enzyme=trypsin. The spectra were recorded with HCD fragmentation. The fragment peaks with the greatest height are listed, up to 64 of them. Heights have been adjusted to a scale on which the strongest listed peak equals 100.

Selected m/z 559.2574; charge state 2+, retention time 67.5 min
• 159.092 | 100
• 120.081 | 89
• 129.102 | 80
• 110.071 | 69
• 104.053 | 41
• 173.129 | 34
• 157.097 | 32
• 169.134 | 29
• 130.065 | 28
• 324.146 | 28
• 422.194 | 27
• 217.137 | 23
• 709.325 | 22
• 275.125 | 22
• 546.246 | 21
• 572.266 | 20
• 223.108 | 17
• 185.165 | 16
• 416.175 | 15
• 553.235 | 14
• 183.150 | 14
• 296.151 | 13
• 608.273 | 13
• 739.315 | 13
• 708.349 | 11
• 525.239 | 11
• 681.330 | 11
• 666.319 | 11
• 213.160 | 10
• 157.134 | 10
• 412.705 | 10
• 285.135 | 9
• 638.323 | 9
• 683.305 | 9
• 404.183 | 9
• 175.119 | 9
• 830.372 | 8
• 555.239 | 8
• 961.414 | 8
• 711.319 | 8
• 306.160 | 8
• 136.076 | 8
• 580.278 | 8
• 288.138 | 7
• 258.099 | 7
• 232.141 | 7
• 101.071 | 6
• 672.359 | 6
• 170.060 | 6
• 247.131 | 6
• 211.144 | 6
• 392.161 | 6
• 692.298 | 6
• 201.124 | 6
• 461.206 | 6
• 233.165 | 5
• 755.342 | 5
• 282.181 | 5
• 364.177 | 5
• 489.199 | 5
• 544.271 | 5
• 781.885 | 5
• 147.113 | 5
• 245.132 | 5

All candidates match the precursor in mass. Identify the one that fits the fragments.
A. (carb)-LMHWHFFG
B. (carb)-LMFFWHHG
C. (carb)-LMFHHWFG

Candidate C: (carb)-LMFHHWFG.

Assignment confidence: 85%
Interpreted peaks: immonium M (104.05) | immonium H (110.07) | immonium F (120.08) | a1 (129.10) | b1 (157.10) | immonium W (159.09) | y2 (223.11) | int. HH-CO (247.13) | int. HH (275.13) | int. FH (285.14) | b2 (288.14) | int. HW-CO (296.15) | int. HW (324.15) | int. MFH (416.18) | int. FHH (422.19) | int. HHW (461.21) | a4 (544.27) | y4 (546.25) | int. MFHH (553.24) | b4 (572.27) | int. FHHW (608.27) | a5 (681.33) | y5 (683.31) | b5 (709.33) | y6 (830.37) | y7 (961.41)